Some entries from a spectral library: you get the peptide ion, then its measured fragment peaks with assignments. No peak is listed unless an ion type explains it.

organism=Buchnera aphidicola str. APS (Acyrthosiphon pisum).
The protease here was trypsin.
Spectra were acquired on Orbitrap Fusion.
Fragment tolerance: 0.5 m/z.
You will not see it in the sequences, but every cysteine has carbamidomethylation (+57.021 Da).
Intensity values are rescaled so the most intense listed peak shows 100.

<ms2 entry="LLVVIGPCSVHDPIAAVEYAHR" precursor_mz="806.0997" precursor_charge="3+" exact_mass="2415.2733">
<mass_to_charge>136.1 175.1 199.3 227.2 312.2 326.3 383.3 397.3 425.4 675.4 690.3 774.4 845.6 911.7 940.2 996.8 1046.2 1095.7 1126.7 1127.7 1378.8</mass_to_charge>
<intensity>16 16 61 67 13 42 12 12 26 13 11 15 17 31 100 46 44 17 51 28 13</intensity>
<label>"imm Y" "y1" "a2" "b2" "y2" "b3" "y3" "a4" "b4" "y5" "y12^2" "y6" "y7" "y16^2" "y17^2" "y18^2" "y19^2" "y20^2" "y10" "y10 isotope" "y12"</label>
</ms2>
ID confidence: 99%

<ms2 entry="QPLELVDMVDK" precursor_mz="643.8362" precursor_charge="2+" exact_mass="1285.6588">
<mass_to_charge>129.1 147.1 208.1 262.2 344.2 451.3 492.3 607.3 635.0 706.5 777.6 819.6 908.5 948.6 1061.7</mass_to_charge>
<intensity>27 42 19 27 14 15 15 15 100 32 23 29 24 26 23</intensity>
<label>"y1-H2O" "y1" "b2-H2O" "y2" "y3-NH3" "b4-NH3" "y4" "y5" "p-H2O^2" "y6" "b7-H2O" "y7" "b8-H2O" "y8" "y9"</label>
</ms2>
ID confidence: 99%

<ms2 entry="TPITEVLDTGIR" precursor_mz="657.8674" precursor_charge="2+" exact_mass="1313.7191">
<mass_to_charge>171.1 175.2 199.1 294.2 312.2 413.2 446.3 561.4 598.4 607.5 648.9 674.4 773.5 774.6 902.6 903.7 1003.6 1004.6 1116.7 1117.7</mass_to_charge>
<intensity>33 27 37 15 28 12 47 16 13 18 11 31 35 18 36 20 100 54 26 17</intensity>
<label>"a2" "y1" "b2" "b3-H2O" "b3" "b4" "y4" "y5" "y11-H2O^2" "y11^2" "p-H2O^2" "y6" "y7" "y7 isotope" "y8" "y8 isotope" "y9" "y9 isotope" "y10" "y10 isotope"</label>
</ms2>
ID confidence: 99%

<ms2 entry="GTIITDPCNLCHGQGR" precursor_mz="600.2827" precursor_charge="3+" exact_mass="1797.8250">
<mass_to_charge>254.2 417.3 551.3 554.4 657.4 707.8 714.4 813.0 941.5 942.5 972.6</mass_to_charge>
<intensity>100 41 59 58 49 100 81 38 64 40 52</intensity>
<label>"b3-H2O" "y4" "y9^2" "y5" "y11^2" "y12^2" "y6" "b15^2" "y8" "y8 isotope" "b9"</label>
</ms2>
ID confidence: 99%

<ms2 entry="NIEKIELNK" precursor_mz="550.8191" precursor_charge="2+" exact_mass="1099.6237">
<mass_to_charge>129.1 147.1 200.1 228.2 244.2 261.2 485.4 503.4 616.5 727.6 744.6 873.6</mass_to_charge>
<intensity>100 50 68 24 20 14 17 13 21 13 15 43</intensity>
<label>"y1-H2O" "y1" "a2" "b2" "y2-NH3" "y2" "b4" "y4" "y5" "b6" "y6" "y7"</label>
</ms2>
ID confidence: 99%

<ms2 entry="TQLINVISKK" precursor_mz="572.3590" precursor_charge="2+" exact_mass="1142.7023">
<mass_to_charge>129.1 147.1 202.1 212.2 230.2 343.2 362.3 475.3 512.9 563.5 688.4 801.7 914.6 915.6</mass_to_charge>
<intensity>78 82 18 19 81 28 23 24 26 28 35 69 100 26</intensity>
<label>"y1-H2O" "y1" "a2" "b2-H2O" "b2" "b3" "y3" "y4" "y9-H2O^2" "p-H2O^2" "y6" "y7" "y8" "y8 isotope"</label>
</ms2>
ID confidence: 99%